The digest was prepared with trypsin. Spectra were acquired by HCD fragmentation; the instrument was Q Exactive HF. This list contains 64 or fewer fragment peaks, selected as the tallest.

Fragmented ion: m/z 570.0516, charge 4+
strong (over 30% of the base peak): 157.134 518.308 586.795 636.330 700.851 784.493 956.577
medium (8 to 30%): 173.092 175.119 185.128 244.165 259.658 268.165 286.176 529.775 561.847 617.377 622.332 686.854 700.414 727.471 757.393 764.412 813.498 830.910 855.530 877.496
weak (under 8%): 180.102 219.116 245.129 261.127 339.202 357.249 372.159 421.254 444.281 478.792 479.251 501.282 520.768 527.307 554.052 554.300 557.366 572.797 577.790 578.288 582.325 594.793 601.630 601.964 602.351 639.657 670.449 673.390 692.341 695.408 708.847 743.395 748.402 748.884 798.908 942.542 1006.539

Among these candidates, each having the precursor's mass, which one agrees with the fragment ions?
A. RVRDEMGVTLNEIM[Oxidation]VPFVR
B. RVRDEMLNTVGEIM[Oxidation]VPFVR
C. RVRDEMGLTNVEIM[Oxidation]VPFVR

C, RVRDEMGLTNVEIM[Oxidation]VPFVR. Counting the matched b and y ions gives 13 for A, 13 for B and 16 for C.

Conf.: almost certain
Ions assigned: 175.119 y1 +R; 421.254 y3 +FV; 518.308 y4 +P; 259.658 y4 2+; 617.377 y5 +V; 764.412 y6 +M[Oxidation]; 877.496 y7 +I; 1006.539 y8 +E; 527.307 b4; 479.251 b8 2+; 529.775 b9 2+ +T; 586.795 b10 2+ +N; 636.330 b11 2+ +V; 700.851 b12 2+ +E; 757.393 b13 2+ +I; 830.910 b14 2+ +M[Oxidation]; 501.282 y4-NH3; 700.414 y6-CH4SO; 813.498 y7-CH4SO; 942.542 y8-CH4SO; 520.768 b9-H2O 2+; 577.790 b10-H2O 2+; 578.288 b10-NH3 2+; 692.341 b12-NH3 2+; 748.884 b13-NH3 2+; 554.052 precursor-CH4SO 4+; 245.129 internal PF; 261.127 internal IM[Oxidation]; 554.300 precursor-CH4SO 4+ iso1
Probable second peptide in the scan: AITAGGLLSLPK [z=2] - 185.128 b2; 244.165 y2; 286.176 b3; 357.249 y3; 444.281 y4; 557.366 y5; 670.449 y6; 727.471 y7; 784.493 y8; 855.530 y9; 956.577 y10